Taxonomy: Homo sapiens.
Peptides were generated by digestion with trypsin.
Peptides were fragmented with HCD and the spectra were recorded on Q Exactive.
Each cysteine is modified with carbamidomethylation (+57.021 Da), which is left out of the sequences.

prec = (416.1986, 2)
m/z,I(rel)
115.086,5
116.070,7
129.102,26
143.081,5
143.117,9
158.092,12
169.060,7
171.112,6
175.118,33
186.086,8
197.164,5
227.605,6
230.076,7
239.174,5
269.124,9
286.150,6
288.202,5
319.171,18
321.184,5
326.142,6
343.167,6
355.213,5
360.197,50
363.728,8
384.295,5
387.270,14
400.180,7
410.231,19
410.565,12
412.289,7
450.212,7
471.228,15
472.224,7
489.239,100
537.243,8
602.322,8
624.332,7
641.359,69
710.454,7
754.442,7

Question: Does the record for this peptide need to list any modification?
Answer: No, none to report.

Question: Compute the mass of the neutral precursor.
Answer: Neutral mass = 2 × (m/z − 1.00728) = 830.383 Da.

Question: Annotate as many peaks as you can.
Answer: 175.118 -> y1 +R | 360.197 -> y3 +GQ | 489.239 -> y4 +E | 602.322 -> y5 +I | 230.076 -> b2 +ND | 158.092 -> y1-NH3 | 286.150 -> y2-NH3 | 471.228 -> y4-H2O | 186.086 -> int(GQ)

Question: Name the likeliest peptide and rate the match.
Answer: NDIEGQR
Conf.: high, 95%
Other possibilities: n/a